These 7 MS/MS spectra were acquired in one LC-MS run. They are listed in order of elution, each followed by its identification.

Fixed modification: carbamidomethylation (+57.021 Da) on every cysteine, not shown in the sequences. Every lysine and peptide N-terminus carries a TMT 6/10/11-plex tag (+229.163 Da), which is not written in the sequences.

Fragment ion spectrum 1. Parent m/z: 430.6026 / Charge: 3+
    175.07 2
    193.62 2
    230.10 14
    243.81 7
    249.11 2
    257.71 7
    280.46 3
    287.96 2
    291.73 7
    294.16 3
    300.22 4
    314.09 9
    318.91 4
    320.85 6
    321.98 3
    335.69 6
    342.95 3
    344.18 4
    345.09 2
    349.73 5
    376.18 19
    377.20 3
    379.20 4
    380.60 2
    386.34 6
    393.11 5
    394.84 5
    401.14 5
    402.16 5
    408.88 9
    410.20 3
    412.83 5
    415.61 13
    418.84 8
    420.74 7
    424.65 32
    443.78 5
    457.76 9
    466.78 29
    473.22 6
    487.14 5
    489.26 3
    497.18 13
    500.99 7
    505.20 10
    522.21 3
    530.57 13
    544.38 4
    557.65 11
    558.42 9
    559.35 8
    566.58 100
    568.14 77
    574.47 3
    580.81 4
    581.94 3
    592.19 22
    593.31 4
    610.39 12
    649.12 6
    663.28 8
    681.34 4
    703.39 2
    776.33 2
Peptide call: RQIASEK [99%]
Explained intensity: 23%
Explained peaks:
m/z 314.09: b3^2
m/z 376.18: y1
m/z 377.20: y1 isotope
m/z 424.65: prec-18^3
m/z 457.76: b6^2
m/z 497.18: b2-17
m/z 505.20: y2
m/z 592.19: y3
m/z 593.31: y3 isotope
m/z 610.39: b3-17
m/z 663.28: y4
m/z 776.33: y5

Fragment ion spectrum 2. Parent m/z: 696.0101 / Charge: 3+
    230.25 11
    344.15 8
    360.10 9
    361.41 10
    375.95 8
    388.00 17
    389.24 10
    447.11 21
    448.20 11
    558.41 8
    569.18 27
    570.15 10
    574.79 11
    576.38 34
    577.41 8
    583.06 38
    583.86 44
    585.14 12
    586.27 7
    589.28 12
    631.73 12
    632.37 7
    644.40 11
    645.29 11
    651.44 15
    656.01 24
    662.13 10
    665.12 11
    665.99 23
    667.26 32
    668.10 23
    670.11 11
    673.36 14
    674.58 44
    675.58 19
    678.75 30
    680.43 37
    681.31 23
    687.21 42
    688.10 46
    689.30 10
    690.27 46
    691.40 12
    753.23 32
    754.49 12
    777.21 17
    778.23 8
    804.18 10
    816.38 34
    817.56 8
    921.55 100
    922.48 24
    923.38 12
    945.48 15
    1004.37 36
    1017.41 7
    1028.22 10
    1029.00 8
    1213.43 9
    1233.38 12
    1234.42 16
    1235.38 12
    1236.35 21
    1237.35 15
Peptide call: GSNSDSPPGHPAPAPSPER [99%]
Explained intensity: 23%
Explained peaks:
m/z 558.41: y11^2
m/z 583.06: b10^2
m/z 585.14: y5
m/z 631.73: b11^2
m/z 667.26: b12^2
m/z 753.23: y7
m/z 777.21: b6
m/z 778.23: b6 isotope
m/z 921.55: y9
m/z 922.48: y9 isotope
m/z 1028.22: b9

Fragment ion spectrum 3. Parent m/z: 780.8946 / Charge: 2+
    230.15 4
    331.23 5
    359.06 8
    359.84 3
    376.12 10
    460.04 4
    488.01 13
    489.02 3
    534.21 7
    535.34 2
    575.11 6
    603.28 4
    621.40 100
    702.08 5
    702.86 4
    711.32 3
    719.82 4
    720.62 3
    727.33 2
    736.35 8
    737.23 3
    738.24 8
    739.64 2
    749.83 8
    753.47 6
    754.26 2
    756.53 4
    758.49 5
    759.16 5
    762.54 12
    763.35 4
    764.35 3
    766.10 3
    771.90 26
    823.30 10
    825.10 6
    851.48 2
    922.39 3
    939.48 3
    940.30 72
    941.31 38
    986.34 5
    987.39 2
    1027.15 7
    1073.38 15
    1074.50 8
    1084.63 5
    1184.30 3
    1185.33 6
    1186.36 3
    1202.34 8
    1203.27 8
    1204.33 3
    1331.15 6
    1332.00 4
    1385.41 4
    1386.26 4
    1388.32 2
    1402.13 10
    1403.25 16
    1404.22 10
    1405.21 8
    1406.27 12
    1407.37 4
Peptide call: EESYSDSGTK [99%]
Explained intensity: 64%
Explained peaks:
m/z 331.23: a1
m/z 359.06: b1
m/z 376.12: y1
m/z 488.01: b2
m/z 489.02: b2 isotope
m/z 534.21: y3
m/z 535.34: y3 isotope
m/z 575.11: b3
m/z 603.28: y4-18
m/z 621.40: y4
m/z 736.35: y5
m/z 737.23: y5 isotope
m/z 738.24: b4
m/z 771.90: prec-18^2
m/z 823.30: y6
m/z 825.10: b5
m/z 922.39: b6-18
m/z 940.30: b6
m/z 941.31: b6 isotope
m/z 986.34: y7
m/z 987.39: y7 isotope
m/z 1073.38: y8
m/z 1074.50: y8 isotope
m/z 1202.34: y9

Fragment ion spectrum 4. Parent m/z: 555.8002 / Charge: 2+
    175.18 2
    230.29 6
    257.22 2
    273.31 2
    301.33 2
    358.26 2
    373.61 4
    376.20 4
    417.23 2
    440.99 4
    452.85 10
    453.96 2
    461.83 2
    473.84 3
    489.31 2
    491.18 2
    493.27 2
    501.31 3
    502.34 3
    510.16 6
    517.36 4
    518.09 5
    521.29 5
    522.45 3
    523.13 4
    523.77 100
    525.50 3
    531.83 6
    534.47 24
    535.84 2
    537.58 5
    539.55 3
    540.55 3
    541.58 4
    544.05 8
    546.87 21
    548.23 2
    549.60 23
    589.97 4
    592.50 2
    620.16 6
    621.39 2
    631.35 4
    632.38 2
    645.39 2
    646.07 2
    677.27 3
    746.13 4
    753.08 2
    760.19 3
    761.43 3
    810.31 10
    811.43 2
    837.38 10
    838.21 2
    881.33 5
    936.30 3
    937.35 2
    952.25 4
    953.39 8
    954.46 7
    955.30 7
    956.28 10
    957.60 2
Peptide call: AGYVGCVR [99%]
Explained intensity: 18%
Explained peaks:
m/z 175.18: y1
m/z 301.33: b1
m/z 493.27: a3
m/z 521.29: b3
m/z 546.87: prec-18^2
m/z 620.16: b4
m/z 677.27: b5
m/z 810.31: y7
m/z 811.43: y7 isotope
m/z 837.38: b6
m/z 838.21: b6 isotope
m/z 936.30: b7
m/z 937.35: b7 isotope

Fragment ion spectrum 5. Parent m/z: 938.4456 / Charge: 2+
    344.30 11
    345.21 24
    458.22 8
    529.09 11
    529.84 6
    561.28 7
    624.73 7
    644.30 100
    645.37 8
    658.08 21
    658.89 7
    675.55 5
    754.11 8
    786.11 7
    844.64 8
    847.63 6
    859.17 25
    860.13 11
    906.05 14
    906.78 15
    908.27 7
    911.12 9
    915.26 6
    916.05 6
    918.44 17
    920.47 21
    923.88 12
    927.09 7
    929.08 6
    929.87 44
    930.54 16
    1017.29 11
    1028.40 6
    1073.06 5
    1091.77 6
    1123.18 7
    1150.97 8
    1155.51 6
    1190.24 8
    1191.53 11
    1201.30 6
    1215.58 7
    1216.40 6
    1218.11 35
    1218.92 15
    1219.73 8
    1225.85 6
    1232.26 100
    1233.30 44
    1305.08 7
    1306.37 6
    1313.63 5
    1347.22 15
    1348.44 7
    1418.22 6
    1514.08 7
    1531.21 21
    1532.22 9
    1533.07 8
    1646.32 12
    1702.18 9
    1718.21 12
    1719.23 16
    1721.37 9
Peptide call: NGGADNCVSNPSEGIR [99%]
Explained intensity: 53%
Explained peaks:
m/z 344.30: b1
m/z 345.21: y3
m/z 458.22: b3
m/z 529.09: b4
m/z 561.28: y5
m/z 644.30: b5
m/z 645.37: b5 isotope
m/z 658.08: y6
m/z 658.89: y6 isotope
m/z 754.11: y7-18
m/z 859.17: y8
m/z 860.13: y8 isotope
m/z 918.44: b7
m/z 1017.29: b8
m/z 1201.30: b10-17
m/z 1218.11: b10
m/z 1218.92: b10 isotope
m/z 1232.26: y11
m/z 1233.30: y11 isotope
m/z 1347.22: y12

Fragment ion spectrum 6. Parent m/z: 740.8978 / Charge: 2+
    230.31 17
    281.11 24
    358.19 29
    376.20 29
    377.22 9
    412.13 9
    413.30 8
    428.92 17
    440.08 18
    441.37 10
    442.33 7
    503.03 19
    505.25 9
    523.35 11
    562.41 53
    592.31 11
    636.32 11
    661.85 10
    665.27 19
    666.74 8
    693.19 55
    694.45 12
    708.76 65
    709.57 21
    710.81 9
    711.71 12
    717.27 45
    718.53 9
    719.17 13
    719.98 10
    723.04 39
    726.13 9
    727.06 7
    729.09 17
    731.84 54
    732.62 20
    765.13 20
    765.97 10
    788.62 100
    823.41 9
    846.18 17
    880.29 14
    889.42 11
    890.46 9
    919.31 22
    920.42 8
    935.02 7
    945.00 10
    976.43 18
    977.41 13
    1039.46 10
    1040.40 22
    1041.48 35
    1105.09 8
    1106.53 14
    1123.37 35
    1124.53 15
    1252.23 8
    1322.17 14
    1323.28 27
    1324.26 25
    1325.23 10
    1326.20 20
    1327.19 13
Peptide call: QFGMPEGEK [99%]
Explained intensity: 31%
Explained peaks:
m/z 358.19: b1
m/z 376.20: y1
m/z 377.22: y1 isotope
m/z 505.25: b2 or y2
m/z 693.19: b4
m/z 731.84: prec-18^2
m/z 788.62: y5
m/z 919.31: b6 or y6
m/z 976.43: y7 or b7
m/z 1106.53: y8-17
m/z 1123.37: y8
m/z 1124.53: y8 isotope

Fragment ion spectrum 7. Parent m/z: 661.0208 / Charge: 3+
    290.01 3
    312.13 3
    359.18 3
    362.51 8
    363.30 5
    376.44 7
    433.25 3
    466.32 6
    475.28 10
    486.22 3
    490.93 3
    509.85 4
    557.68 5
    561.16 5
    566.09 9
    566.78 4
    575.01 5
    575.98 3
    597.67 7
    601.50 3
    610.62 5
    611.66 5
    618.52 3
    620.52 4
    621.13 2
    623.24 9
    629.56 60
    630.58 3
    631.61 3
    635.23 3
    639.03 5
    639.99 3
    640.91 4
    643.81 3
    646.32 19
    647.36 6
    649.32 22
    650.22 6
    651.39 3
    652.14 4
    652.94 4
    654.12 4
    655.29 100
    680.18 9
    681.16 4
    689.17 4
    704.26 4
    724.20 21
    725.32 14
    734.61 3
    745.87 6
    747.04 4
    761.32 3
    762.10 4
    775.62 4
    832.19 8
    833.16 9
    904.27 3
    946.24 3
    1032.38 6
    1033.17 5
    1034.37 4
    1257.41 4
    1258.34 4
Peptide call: QQHTPQSLADATWIR [99%]
Explained intensity: 55%
Explained peaks:
m/z 362.51: b4^2
m/z 475.28: b6^2
m/z 486.22: b2
m/z 566.09: b8-18^2
m/z 623.24: b3
m/z 629.56: y11^2
m/z 646.32: y5
m/z 647.36: y5 isotope
m/z 655.29: prec-18^3
m/z 680.18: y12^2
m/z 724.20: b4
m/z 761.32: y6
m/z 832.19: y7
m/z 1032.38: y9
m/z 1257.41: y11

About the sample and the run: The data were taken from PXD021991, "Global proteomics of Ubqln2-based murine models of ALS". The study's record names Homo sapiens and Mus musculus. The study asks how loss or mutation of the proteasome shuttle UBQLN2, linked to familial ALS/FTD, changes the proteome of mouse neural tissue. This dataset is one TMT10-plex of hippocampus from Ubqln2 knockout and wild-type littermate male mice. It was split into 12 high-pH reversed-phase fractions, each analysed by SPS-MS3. Protein cleavage by trypsin. Fragmentation | CID. MS2 resolution: low (0.5 m/z tolerance).